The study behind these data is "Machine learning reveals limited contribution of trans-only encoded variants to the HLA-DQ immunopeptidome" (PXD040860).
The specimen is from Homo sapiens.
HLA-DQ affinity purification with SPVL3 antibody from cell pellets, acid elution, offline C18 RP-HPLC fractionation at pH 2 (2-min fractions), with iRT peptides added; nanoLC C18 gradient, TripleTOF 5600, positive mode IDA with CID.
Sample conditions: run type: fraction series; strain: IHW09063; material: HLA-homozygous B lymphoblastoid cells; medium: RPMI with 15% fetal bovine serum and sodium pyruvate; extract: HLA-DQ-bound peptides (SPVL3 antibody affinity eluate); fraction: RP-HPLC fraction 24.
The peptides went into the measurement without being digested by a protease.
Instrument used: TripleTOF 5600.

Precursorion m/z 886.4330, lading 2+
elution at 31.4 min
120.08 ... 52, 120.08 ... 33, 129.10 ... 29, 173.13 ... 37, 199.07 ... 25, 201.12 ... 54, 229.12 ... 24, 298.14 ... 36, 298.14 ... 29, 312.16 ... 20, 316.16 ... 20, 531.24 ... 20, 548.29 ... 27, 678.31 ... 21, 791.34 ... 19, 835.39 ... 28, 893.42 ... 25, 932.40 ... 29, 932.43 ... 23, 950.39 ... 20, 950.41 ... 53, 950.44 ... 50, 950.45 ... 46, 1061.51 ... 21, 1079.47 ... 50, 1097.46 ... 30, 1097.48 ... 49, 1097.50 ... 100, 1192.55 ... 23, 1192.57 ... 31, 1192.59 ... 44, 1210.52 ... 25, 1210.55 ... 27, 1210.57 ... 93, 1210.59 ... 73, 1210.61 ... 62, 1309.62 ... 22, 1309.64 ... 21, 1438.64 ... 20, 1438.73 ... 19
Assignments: 548.29: b5 | 835.39: b8 | 950.41: b9 | 1097.48: b10 | 1210.57: b11 | 1309.64: b12 | 1438.64: b13 | 229.12: y2-18 | 316.16: y3-18 | 531.24: b5-17 | 932.40: b9-18 | 1079.47: b10-18 | 1192.57: b11-18 | 120.08: F immonium
Hits: {"GFTNKGTEDFIVESLD": "90%"}
Precursor error: +11.4 ppm; Matched intensity: 36%; Bonds covered: 7 of 15